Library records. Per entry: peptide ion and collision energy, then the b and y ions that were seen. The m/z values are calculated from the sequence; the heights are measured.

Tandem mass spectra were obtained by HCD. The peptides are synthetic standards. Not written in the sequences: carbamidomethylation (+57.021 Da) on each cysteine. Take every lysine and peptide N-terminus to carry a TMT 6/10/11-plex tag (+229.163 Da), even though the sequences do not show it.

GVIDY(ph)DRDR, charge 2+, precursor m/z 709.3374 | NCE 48
- 175.119  999 y(1)
- 287.192  769 b(1)
- 290.146  360 y(2)
- 386.260  719 b(2)
- 446.247  30 y(3)
- 499.344  270 b(3)
- 564.768  40 b(7)^2
- 614.371  669 b(4)
- 622.281  50 b(8)^2
- 804.304  30 y(5)
- 857.401  40 b(5)
- 972.428  110 b(6)

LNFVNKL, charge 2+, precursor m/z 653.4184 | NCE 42
- 343.254  949 b(1)
- 457.297  999 b(2)
- 489.360  350 y(2)
- 587.871  50 b(6)^2
- 603.403  609 y(3)
- 604.366  699 b(3)
- 702.471  270 y(4)
- 703.434  340 b(4)
- 817.477  200 b(5)
- 849.540  140 y(5)
- 963.582  210 y(6)

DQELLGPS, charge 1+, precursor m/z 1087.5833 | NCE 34
- 203.103  40 y(2)
- 260.124  30 y(3)
- 345.197  300 b(1)
- 473.256  220 b(2)
- 602.298  999 b(3)
- 715.382  629 b(4)
- 828.466  240 b(5)
- 885.488  140 b(6)